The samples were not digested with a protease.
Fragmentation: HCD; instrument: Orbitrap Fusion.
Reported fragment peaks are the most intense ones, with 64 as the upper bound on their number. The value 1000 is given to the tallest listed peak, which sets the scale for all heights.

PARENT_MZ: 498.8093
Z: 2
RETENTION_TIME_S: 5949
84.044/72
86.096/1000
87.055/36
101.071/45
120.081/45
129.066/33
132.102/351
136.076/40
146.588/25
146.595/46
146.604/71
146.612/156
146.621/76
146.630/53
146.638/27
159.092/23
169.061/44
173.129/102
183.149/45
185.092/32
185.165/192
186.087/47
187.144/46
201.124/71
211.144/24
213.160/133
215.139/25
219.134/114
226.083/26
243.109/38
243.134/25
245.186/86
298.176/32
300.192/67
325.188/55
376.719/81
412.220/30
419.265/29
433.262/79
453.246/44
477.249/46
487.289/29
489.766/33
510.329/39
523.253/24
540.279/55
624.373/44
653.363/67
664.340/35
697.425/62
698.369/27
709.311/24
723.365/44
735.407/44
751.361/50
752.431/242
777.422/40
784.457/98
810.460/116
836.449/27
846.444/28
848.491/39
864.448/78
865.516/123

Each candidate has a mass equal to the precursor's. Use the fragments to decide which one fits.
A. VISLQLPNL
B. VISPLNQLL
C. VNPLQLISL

Answer: B (VISPLNQLL). Per candidate, the matched b and y ions number 6 for A, 11 for B and 3 for C.

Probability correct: 0.99
Fragment matches: 84.044 = imm(Q-NH3), 86.096 = imm(L/I), 87.055 = imm(N), 101.071 = imm(Q), 132.102 = y1, 173.129 = internal-IS-CO, 183.149 = internal-PL-CO, 185.092 = internal-SP, 185.165 = a2, 201.124 = internal-IS, 211.144 = internal-PL, 213.160 = b2, 243.109 = internal-NQ, 245.186 = y2, 298.176 = internal-ISP, 300.192 = b3, 325.188 = internal-PLN, 412.220 = internal-SPLN, 453.246 = internal-PLNQ, 487.289 = y4, 510.329 = b5, 624.373 = b6, 697.425 = y6, 735.407 = b7-NH3, 752.431 = b7, 784.457 = y7, 848.491 = b8-NH3, 865.516 = b8